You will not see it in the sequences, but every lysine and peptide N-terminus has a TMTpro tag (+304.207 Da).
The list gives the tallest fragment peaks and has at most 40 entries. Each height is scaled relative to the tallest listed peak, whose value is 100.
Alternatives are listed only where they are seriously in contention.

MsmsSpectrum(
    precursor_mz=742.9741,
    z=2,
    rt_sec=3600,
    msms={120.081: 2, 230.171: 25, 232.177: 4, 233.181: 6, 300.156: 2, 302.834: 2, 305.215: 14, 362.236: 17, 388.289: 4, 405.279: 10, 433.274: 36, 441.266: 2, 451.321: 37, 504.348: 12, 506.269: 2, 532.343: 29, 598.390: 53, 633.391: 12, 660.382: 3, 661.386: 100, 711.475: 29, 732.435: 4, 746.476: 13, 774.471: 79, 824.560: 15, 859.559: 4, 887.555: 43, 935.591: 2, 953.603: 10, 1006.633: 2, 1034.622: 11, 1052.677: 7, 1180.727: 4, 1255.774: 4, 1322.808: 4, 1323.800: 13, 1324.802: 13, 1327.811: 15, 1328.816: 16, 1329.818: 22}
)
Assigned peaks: 451.321 [y1]; 598.390 [y2]; 711.475 [y3]; 824.560 [y4]; 953.603 [y5]; 1052.677 [y6]; 362.236 [b1]; 433.274 [b2]; 532.343 [b3]; 661.386 [b4]; 774.471 [b5]; 887.555 [b6]; 1034.622 [b7]; 935.591 [y5-H2O]; 405.279 [a2]; 504.348 [a3]; 633.391 [a4]; 746.476 [a5]; 859.559 [a6]; 1006.633 [a7]; 300.156 [internal AVE]; 120.081 [immonium F]; 305.215 [intact tag]
Candidate: GAVEIIFK
Posterior probability: 99%
Mods: only the fixed ones
Elemental formula: C58[13C]14H119N11[15N]4O17
Calculated mass: 1483.9259 Da
Precursor mass error: +5.2 ppm
Explained intensity: 79%
Bond coverage: 7 of 7
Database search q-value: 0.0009
Source protein: Propionyl-CoA carboxylase beta chain, mitochondrial (Pccb, Q99MN9)
Organism: Mus musculus
Order taken from the database: none

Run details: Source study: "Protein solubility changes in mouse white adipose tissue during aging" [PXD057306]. This one is from Mus musculus. The sample: run type: fraction series; material: white adipose tissue; fraction: basic pH reverse phase fraction 40. Peptides were produced with trypsin as the protease. Instrument = Q Exactive HF; fragmentation = HCD.